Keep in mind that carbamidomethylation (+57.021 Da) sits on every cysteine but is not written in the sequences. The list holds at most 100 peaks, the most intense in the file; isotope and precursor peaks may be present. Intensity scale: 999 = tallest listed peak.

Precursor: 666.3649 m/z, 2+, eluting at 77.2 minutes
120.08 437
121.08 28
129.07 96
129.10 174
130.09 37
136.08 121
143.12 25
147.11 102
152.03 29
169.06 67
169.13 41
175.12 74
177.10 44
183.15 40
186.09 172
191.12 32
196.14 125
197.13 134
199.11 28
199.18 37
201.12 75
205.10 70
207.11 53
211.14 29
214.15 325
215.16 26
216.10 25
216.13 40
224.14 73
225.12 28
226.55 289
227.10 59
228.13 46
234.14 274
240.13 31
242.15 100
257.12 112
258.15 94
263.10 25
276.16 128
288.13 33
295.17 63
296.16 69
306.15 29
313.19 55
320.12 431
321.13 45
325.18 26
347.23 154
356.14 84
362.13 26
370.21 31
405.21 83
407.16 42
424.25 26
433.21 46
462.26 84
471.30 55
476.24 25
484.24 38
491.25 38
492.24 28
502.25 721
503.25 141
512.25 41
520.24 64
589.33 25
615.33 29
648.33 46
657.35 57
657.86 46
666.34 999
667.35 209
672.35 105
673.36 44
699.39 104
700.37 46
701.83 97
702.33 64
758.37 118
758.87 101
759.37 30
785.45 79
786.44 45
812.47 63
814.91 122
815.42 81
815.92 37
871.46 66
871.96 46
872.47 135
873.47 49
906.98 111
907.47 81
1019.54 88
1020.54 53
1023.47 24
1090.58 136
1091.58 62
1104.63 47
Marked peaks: 502.25 (y4) | 120.08 (immonium F) | 214.15 (a2) | 129.10 (y1-H2O) | 503.25 (y4 13C) | 1090.58 (y10) | 872.47 (y8) | 276.16 (y2) | 672.35 (y6) | 699.39 (b7-H2O) | 147.11 (y1) | 242.15 (b2) | 258.15 (y2-H2O) | 1019.54 (y9) | 356.14 (internal PEE) | 405.21 (internal FSLG) | 785.45 (y7) | 224.14 (b2-H2O) | 296.16 (b3-NH3) | 812.47 (b8-H2O) | 295.17 (b3-H2O) | 1091.58 (y10 13C) | 657.35 (precursor-H2O^2) | 313.19 (b3) | 1020.54 (y9 13C) | 873.47 (y8 13C) | 700.37 (b7-NH3) | 657.86 (precursor-H2O^2 13C) | 673.36 (y6 13C) | 484.24 (y4-H2O) | 130.09 (y1-NH3) | 288.13 (internal AFS-H2O) | 615.33 (y5) | 306.15 (internal AFS) | 225.12 (b2-NH3) | 121.08 (immonium F 13C) | 215.16 (a2 13C)
Top candidate: QIAFSLGIPEEK
Certainty: 0.99
Alternatives: none in contention
Modified residues: none | Elemental formula: C61H98N14O19 | Monoisotopic mass: 1330.7133 Da | Error: +1.5 ppm | Share of listed intensity explained: 41% | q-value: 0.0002 | Neutral mass: 1330.715 Da

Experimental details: Sample: Fervidobacterium pennivorans DSM 9078. The sample: strain: DSM 9078; genome: CP003260. The sample was digested using trypsin. The spectra were recorded on Orbitrap Exploris 480.